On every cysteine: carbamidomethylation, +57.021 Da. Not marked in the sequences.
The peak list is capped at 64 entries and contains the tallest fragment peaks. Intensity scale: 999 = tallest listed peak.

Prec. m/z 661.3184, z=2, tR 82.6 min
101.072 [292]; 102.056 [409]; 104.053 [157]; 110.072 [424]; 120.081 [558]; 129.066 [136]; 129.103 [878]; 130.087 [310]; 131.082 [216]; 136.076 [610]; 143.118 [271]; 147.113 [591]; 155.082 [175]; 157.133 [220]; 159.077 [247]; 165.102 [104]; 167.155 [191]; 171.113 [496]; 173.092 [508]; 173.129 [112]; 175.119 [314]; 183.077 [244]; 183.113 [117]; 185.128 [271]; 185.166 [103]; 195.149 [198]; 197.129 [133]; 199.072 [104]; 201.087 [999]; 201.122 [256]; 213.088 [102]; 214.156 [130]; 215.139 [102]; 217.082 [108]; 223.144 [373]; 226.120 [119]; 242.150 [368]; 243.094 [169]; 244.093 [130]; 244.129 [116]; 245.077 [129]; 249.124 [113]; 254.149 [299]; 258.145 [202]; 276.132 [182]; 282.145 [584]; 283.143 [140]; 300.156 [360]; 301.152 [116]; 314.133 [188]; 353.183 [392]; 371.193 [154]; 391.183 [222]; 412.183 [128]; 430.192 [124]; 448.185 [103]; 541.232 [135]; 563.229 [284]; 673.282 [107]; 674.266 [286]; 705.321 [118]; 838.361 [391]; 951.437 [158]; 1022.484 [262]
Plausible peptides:
1. EAVALFQGDKED | very high
Chemical formula: C57H88N14O22; Calculated mass: 1320.6198 Da; Mass error: +1.9 ppm; Intensity explained: 43%; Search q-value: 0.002; Cleavage: one end was not made by the enzyme; Residues the ladder does not order: E1-A2, F6-Q7, G8-D9, K10-D12
Peak identities:
- b2+, 201.087
- b3-H2O+, 282.145
- imm(F), 120.081
- a2+, 173.092
- a1+, 102.056
- b4-H2O+, 353.183
- y7+, 838.361
- internal AVA, 242.150
- b3+, 300.156
- imm(Q), 101.072
- y6-NH3+, 674.266
- y5+, 563.229
- y9+, 1022.484
- b2-H2O+, 183.077
- y3+, 391.183
- y8+, 951.437
- b4+, 371.193
- y2-H2O+, 245.077
- internal GDKE, 430.192
- internal GDK, 301.152
- y6-H2O+, 673.282
- internal FQGD, 448.185

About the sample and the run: The study covers Caenorhabditis elegans and Homo sapiens. Proteolysis: trypsin. Tandem mass spectra were obtained on Q Exactive HF by means of HCD fragmentation.